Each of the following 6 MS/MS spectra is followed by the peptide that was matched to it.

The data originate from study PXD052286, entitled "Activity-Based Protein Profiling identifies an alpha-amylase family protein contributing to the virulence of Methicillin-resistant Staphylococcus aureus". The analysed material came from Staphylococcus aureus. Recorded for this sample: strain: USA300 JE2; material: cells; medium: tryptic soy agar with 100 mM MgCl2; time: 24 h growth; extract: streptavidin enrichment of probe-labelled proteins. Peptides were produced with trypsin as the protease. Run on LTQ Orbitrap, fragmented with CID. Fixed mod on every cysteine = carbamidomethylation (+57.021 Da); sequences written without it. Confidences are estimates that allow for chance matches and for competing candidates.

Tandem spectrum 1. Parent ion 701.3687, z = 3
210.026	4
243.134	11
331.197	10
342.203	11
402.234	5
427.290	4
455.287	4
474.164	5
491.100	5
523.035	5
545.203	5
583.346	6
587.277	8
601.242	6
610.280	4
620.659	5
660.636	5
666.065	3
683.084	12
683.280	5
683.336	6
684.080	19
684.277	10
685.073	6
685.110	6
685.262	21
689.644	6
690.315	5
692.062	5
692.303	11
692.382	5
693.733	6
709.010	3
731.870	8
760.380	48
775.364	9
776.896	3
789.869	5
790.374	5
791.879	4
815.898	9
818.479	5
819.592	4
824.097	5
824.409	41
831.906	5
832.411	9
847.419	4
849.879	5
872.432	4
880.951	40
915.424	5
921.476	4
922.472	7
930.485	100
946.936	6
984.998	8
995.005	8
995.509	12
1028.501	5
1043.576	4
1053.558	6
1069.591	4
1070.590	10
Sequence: IEVIQGGSDRNDTIMNIVK
Certainty: 0.90
Close rivals: nothing close
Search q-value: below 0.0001
Organism: Staphylococcus aureus
Peak labels:
y17++ 930.485
y14++ 760.380
y15++ 824.409
y16++ 880.951
y18++ 13C 995.509
b3 342.203
b2 243.134
y15-NH3++ 815.898
y18++ 995.005
y13++ 731.870
b5 583.346
y17+++ 620.659
y7 818.479
a4 427.290
y17-H2O++ 921.476
b4 455.287

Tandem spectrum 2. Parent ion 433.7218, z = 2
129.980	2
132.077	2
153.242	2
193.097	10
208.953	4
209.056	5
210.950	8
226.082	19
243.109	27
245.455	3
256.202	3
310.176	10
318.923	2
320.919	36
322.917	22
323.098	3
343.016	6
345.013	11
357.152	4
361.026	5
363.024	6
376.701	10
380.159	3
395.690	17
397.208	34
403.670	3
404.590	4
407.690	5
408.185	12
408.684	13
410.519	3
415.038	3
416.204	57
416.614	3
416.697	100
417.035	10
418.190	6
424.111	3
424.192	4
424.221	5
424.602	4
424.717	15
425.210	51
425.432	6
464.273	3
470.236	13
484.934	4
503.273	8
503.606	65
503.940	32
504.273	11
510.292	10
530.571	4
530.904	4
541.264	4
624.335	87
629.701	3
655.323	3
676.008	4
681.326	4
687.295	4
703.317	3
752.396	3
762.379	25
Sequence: NQNISYK
Certainty: 0.99
Close rivals: nothing close
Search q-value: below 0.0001
Organism: Staphylococcus aureus
Peak labels:
y5 624.335
precursor-NH3++ 425.210
y3 397.208
b2 243.109
b2-NH3 226.082
precursor-H2O++ 424.717
b4 470.236
y6++ 376.701
y2 310.176
y4 510.292
b3 357.152
y6 752.396

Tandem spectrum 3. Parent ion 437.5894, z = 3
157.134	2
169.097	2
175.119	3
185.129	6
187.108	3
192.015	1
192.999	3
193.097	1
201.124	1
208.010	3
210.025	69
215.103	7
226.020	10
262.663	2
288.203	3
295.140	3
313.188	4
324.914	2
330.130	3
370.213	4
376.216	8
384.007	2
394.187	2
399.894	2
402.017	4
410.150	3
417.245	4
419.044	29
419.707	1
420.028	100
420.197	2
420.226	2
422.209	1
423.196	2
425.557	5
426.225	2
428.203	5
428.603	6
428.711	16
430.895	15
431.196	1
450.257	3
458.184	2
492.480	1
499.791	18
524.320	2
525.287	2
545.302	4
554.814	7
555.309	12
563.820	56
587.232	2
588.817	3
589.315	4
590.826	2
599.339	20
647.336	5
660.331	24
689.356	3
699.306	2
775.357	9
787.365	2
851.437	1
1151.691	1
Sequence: IAQVKPNNTGIR
Certainty: 0.99
Close rivals: nothing close
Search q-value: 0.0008
Peak labels:
y10++ 563.820
y11++ 599.339
y9++ 499.791
y10-NH3++ 555.309
y10+++ 376.216
y10-H2O++ 554.814
b2 185.129
b3 313.188
y8++ 450.257
y2 288.203
y1 175.119
y11-NH3++ 590.826
a2 157.134
y11+++ 399.894

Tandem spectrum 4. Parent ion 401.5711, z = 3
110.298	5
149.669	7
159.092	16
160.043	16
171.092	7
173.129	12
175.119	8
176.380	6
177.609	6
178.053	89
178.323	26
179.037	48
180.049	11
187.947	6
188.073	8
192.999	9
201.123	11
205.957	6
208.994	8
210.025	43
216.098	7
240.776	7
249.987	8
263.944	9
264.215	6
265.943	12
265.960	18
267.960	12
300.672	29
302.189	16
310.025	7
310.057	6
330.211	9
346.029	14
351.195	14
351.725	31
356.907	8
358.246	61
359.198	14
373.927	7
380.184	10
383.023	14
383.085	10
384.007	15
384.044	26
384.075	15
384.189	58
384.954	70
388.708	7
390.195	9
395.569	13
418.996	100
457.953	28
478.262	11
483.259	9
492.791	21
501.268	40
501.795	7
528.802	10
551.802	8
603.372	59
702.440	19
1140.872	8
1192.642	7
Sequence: TVGSGVVTEIIK
Certainty: 0.90
Close rivals: nothing close
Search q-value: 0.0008
Organism: Staphylococcus aureus
Peak labels:
y5 603.372
b5-H2O 384.189
b6 501.268
y6++ 351.725
y10-H2O++ 492.791
y6 702.440
y5++ 302.189
precursor-H2O+++ 395.569
a2 173.129
b2 201.123
b6-H2O 483.259
y10++ 501.795

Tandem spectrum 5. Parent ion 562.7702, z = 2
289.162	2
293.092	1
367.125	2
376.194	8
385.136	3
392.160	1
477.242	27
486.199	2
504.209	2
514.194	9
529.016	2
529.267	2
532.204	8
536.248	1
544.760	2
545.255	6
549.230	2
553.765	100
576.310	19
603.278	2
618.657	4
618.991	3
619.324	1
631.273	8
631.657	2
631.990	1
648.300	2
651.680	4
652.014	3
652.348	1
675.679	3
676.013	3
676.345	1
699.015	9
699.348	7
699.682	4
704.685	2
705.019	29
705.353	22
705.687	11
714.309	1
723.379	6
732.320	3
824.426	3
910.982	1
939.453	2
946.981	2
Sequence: QGDTFVTSGGR
Certainty: 0.99
Close rivals: nothing close
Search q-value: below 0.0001
Organism: Staphylococcus aureus
Peak labels:
precursor-H2O++ 553.765
y5 477.242
y6 576.310
y4 376.194
b6-NH3 631.273
b5-NH3 532.204
y7 723.379
b4-NH3 385.136
b7-NH3 732.320
y8 824.426
y3 289.162
b6 648.300
b5 549.230
y9 939.453

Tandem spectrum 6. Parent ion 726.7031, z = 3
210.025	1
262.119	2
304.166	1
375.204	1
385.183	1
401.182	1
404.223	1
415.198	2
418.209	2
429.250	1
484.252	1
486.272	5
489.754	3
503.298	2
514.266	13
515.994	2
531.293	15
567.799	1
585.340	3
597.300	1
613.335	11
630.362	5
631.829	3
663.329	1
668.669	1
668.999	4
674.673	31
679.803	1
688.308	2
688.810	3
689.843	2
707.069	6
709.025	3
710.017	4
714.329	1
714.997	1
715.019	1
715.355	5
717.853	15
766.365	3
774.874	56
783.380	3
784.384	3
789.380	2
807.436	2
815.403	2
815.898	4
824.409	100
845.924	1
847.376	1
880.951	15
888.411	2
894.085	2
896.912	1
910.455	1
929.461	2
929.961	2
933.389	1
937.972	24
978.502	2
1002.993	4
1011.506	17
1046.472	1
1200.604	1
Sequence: GVFNLVNGDGAGVGNPLSEHPK
Certainty: 0.99
Close rivals: nothing close
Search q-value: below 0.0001
Organism: Staphylococcus aureus
Peak labels:
y17++ 824.409
y16++ 774.874
y20+++ 674.673
y19++ 937.972
y20++ 1011.506
y15++ 717.853
b5 531.293
y18++ 880.951
b5-NH3 514.266
b6-NH3 613.335
b6 630.362
y17-NH3++ 815.898
y20-NH3++ 1002.993
y13++ 631.829
y9++ 489.754
y16-NH3++ 766.365
y19-NH3++ 13C 929.961
a5 503.298
y7 807.436
internal-FN 262.119
y9 978.502
y17-H2O++ 815.403
y19-NH3++ 929.461
b4 418.209
y11++ 567.799
b13 1200.604
y7++ 404.223
b4-NH3 401.182
y5 597.300
b3 304.166
internal-FNL 375.204